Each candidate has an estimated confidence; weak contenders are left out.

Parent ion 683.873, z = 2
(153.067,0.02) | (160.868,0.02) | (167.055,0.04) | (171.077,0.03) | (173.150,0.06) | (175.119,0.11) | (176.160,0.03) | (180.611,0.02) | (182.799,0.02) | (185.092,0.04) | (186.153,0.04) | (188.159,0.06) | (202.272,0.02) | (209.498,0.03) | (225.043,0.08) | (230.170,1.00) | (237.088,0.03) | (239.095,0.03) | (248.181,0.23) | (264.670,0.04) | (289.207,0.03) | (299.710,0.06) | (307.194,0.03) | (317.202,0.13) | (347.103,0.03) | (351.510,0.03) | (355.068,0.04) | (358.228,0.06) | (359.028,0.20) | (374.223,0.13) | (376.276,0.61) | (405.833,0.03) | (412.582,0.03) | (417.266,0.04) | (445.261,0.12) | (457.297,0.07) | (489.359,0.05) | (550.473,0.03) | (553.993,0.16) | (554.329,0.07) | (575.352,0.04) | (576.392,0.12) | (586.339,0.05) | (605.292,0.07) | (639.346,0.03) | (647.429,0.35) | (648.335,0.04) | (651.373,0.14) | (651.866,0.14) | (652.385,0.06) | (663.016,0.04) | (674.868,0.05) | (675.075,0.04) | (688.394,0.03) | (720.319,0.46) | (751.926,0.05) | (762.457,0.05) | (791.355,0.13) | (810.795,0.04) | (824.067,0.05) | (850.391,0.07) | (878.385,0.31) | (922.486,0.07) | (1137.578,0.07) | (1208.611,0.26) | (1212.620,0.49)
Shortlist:
* [+229.1629]-SGAC[+57.0215]DASIK[+229.1629], probability 0.99
PTMs: a TMT 6/10/11-plex tag on the N-terminus, carbamidomethylation on C4 and a TMT 6/10/11-plex tag on K9 | Elemental formula: C51[13C]8H101N13[15N]2O19S | Backbone bonds with an ion: 8 of 8 | Source protein: Guanine nucleotide-binding protein G(I)/G(S)/G(T) subunit beta-2 (GNB2, P62879) | Residues: 201-209 | Organism: Homo sapiens | Measured neutral mass: 1365.731 Da | Specificity: one end was not made by the enzyme
Marked peaks:
ion	m/z
intact tag	230.170
a1	289.207
b1	317.202
AC[+57.0215]D internal	347.103
b2	374.223
y1	376.276
a3	417.266
b3	445.261
y2	489.359
y3	576.392
b4	605.292
y4	647.429
parent-H2O++	674.868
b5	720.319
y5	762.457
b6	791.355
a7	850.391
b7	878.385
y6	922.486

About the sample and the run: Sample organism: Homo sapiens. The sample: material: lung tissue; clinical group: never-smoker lung adenocarcinoma without EGFR or ALK alteration; extract: tryptic peptides, high-pH reversed-phase fraction, global proteome; fraction: 12. The peptides result from digestion with trypsin. Precursors were fragmented using HCD; instrument: Q Exactive.